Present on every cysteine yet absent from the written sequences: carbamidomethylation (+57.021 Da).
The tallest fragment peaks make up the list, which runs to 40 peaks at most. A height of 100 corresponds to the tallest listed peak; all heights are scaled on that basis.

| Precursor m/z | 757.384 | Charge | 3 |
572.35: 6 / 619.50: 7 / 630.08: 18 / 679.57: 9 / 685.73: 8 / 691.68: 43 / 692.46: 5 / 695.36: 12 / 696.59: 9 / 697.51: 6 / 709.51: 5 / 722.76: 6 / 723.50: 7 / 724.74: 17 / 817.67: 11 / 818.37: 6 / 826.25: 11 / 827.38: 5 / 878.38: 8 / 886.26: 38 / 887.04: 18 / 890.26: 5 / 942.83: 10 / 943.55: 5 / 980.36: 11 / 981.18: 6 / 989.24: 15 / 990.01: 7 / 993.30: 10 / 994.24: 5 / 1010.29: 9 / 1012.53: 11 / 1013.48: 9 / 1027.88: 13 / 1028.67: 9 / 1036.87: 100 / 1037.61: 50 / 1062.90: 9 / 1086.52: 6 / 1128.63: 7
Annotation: {"572.35": "b10++", "630.08": "b11++", "691.68": "y17+++", "695.36": "y6", "722.76": "b12++", "817.67": "y13++", "826.25": "y7", "827.38": "y7 13C", "878.38": "b8", "886.26": "y14++", "942.83": "y15++", "989.24": "b17++", "993.30": "y16++", "1012.53": "y8", "1036.87": "y17++", "1062.90": "b18++"}
First choice: VVSTLHIQHQDWMSGKEFK, 99%
Monoisotopic mass: 2269.1314 Da; Share of listed intensity explained: 57%; Cleavages seen: 12 of 18; Measured neutral mass: 2269.130 Da; Residues the ladder does not order: I7-Q8, H9-Q10, S14-E17

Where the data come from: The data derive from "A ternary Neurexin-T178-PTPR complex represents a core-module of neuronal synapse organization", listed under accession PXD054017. Species listed for the study: Mus musculus and Rattus norvegicus. The sample: material: brain membrane fraction; treatment: affinity purification with anti-NLGN3; method: Orbitrap Elite, CID top10. Protease for the digest: trypsin. MS2 fragmentation method: CID. Expect fragment mass errors of up to 0.5 m/z.